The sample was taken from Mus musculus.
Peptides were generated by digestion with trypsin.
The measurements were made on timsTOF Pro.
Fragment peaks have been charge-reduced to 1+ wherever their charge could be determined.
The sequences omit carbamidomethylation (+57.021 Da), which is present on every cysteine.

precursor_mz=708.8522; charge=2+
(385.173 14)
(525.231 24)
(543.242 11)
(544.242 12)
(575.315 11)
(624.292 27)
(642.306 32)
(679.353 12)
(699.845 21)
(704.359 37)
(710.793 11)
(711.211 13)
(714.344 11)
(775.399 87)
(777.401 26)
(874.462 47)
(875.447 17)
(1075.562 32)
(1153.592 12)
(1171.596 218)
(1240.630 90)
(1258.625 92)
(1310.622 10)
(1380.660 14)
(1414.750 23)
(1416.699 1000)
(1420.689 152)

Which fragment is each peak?
parent+ = 1416.699 | y10+ = 1171.596 | y11+ = 1258.625 | y11-H2O+ = 1240.630 | y6+ = 775.399 | y7+ = 874.462 | y5+ = 704.359 | b7+ = 642.306 | b7-H2O+ = 624.292 | b6-H2O+ = 525.231 | parent-H2O++ = 699.845 | internal SPAE = 385.173 | y10-H2O+ = 1153.592 | b6+ = 543.242 | y4+ = 575.315

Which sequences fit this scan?
ASSPAEVAEK[hydroxyisobutyryl]ADR
Estimated confidence: probable
Other candidates: none

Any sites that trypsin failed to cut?
No site was missed.

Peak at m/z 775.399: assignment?
m/z 775.399 is assigned as y6+, that is, the last 6 residues (AEKADR), charge 1+.